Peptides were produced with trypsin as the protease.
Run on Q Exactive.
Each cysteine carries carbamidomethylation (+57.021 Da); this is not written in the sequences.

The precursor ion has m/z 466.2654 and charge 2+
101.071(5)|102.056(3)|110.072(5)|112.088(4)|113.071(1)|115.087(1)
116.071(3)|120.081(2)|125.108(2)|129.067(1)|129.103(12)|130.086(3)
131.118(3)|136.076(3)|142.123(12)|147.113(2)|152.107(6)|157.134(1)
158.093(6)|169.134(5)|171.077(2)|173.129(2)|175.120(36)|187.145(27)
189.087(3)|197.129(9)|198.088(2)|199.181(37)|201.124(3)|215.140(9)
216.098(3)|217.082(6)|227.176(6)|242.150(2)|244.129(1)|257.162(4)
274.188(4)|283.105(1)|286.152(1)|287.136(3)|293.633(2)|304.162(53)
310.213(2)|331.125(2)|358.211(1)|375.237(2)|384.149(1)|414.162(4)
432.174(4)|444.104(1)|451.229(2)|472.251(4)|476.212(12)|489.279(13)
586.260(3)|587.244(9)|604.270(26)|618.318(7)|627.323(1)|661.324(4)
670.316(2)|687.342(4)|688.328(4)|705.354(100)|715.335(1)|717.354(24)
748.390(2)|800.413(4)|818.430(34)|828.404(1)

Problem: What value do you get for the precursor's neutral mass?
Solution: 930.516 Da [(m/z − 1.00728) × 2].

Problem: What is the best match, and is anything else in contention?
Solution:
1) ILSENTVR (prob. 99%)

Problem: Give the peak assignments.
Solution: 175.120 = y1; 274.188 = y2; 375.237 = y3; 489.279 = y4; 618.318 = y5; 705.354 = y6; 227.176 = b2; 158.093 = y1-NH3; 257.162 = y2-NH3; 358.211 = y3-NH3; 472.251 = y4-NH3; 687.342 = y6-H2O; 688.328 = y6-NH3; 199.181 = a2; 173.129 = int LS-CO; 189.087 = int SE-CO; 198.088 = int NT-H2O; 201.124 = int LS; 216.098 = int NT; 217.082 = int SE; 331.125 = int SEN; 432.174 = int SENT; 102.056 = Imm-E; 112.088 = Imm-R-NH3